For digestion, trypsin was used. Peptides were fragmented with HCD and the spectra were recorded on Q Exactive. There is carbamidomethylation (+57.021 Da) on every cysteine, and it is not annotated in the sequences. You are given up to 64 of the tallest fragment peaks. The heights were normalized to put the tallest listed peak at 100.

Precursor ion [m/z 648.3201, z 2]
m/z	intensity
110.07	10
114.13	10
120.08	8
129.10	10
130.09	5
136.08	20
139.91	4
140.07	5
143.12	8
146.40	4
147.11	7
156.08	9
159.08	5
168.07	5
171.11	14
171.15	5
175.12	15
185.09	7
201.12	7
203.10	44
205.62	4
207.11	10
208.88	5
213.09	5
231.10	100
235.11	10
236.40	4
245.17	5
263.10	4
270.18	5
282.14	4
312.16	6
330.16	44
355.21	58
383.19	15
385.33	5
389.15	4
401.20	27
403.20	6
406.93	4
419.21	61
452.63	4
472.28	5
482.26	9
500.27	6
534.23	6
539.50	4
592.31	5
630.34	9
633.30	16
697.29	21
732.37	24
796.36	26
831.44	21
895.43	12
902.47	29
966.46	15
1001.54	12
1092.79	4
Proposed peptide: TEVAVVYDPM[Oxidation]R, confident
Modified residues: oxidation on M10; Molecular formula: C56H90N14O19S; Calculated mass: 1294.6227 Da; Precursor error: +2.2 ppm; Intensity explained: 76%; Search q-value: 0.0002
Interpreted peaks:
136.08 Imm-Y
143.12 internal VA-CO
171.11 internal VA
175.12 y1
203.10 a2
213.09 b2-H2O
231.10 b2
312.16 b3-H2O
330.16 b3
355.21 y3-CH4SO
383.19 b4-H2O
401.20 b4
419.21 y3
472.28 a5
482.26 b5-H2O
500.27 b5
534.23 y4
633.30 y5-CH4SO
697.29 y5
732.37 y6-CH4SO
796.36 y6
831.44 y7-CH4SO
895.43 y7
902.47 y8-CH4SO
966.46 y8
1001.54 y9-CH4SO